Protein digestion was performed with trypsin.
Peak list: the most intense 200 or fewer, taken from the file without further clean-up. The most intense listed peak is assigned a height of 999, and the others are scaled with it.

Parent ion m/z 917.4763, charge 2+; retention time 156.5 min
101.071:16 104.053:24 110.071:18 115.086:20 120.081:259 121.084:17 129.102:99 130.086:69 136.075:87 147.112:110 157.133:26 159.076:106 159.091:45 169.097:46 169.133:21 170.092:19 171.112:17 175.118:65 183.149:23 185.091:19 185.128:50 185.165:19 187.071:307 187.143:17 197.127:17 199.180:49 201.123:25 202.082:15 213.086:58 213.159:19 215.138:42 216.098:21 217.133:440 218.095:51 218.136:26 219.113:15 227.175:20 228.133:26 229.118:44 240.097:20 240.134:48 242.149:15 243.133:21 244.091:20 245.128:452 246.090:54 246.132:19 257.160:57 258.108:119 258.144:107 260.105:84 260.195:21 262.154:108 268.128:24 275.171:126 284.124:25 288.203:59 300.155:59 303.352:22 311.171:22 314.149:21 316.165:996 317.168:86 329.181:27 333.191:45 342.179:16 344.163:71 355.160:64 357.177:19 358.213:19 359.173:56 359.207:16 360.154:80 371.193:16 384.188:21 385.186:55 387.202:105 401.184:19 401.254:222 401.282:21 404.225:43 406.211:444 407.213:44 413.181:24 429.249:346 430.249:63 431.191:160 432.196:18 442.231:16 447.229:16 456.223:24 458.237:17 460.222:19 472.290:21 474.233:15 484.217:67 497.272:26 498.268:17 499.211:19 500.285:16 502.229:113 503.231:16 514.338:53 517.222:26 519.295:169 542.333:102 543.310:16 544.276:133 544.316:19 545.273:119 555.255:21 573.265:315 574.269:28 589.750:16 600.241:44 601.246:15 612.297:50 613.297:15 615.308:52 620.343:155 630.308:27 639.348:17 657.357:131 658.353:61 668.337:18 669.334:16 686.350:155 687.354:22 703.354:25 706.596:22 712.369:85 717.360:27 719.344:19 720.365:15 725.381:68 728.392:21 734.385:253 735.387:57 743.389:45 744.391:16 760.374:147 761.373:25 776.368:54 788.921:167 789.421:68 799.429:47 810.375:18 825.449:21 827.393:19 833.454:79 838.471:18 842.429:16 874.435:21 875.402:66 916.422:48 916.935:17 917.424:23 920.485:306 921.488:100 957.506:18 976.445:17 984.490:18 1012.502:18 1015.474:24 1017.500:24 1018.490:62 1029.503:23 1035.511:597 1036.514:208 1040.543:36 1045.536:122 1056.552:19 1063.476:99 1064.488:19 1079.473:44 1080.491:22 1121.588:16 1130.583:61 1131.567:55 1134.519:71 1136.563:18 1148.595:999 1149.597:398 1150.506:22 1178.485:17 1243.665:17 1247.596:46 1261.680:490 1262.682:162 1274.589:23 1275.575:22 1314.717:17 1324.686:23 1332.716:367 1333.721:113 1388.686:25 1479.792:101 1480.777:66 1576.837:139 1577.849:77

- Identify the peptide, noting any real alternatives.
  DAAPFAILDSINTVMQK, probability 99%

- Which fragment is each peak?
  101.071 → immonium Q
104.053 → immonium M
120.081 → immonium F
121.084 → immonium F iso1
129.102 → y1-18
130.086 → y1-17
147.112 → y1
157.133 → int(AI-28)
159.076 → a2
169.097 → int(AP)
185.128 → int(AI)
187.071 → b2
199.180 → int(IL-28)
201.123 → int(SI)
216.098 → int(NT)
217.133 → int(PF-28)
218.136 → int(PF-28) iso1
219.113 → int(FA)
227.175 → int(IL)
228.133 → int(IN)
229.118 → int(LD)
240.097 → b3-18
240.134 → int(AAP)
245.128 → int(PF)
246.132 → int(PF) iso1
257.160 → y2-18
258.108 → b3
258.144 → y2-17
260.105 → int(MQ)
275.171 → y2
311.171 → int(INT-18)
316.165 → int(APF)
317.168 → int(APF) iso1
329.181 → int(INT)
355.160 → b4
359.173 → int(VMQ)
387.202 → int(AAPF)
406.211 → y3
407.213 → y3 iso1
429.249 → int(PFAI)
430.249 → int(PFAI) iso1
460.222 → int(TVMQ)
474.233 → a5
484.217 → b5-18
502.229 → b5
503.231 → b5 iso1
542.333 → int(PFAIL)
545.273 → a6
555.255 → b6-18
573.265 → b6
574.269 → b6 iso1
657.357 → int(PFAILD)
658.353 → a7
668.337 → b7-18
669.334 → b7-18 iso1
686.350 → b7
687.354 → b7 iso1
720.365 → y6
788.921 → y14^2
789.421 → y14^2 iso1
799.429 → b8
833.454 → y7
920.485 → y8
921.488 → y8 iso1
1017.500 → y9-18
1018.490 → y9-17
1035.511 → y9
1036.514 → y9 iso1
1130.583 → y10-18
1131.567 → y10-17
1148.595 → y10
1149.597 → y10 iso1
1243.665 → y11-18
1261.680 → y11
1262.682 → y11 iso1
1314.717 → y12-18
1332.716 → y12
1333.721 → y12 iso1
1479.792 → y13
1576.837 → y14
1577.849 → y14 iso1

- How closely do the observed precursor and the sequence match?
  That is an error of +2.1 ppm, since the calculated m/z is 917.4744.

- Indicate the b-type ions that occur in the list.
  b2, b3, b4, b5, b6, b7 and b8.

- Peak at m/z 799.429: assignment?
  The peak at m/z 799.429 is assigned to b8, which represents the first 8 residues (DAAPFAIL), charge 1+.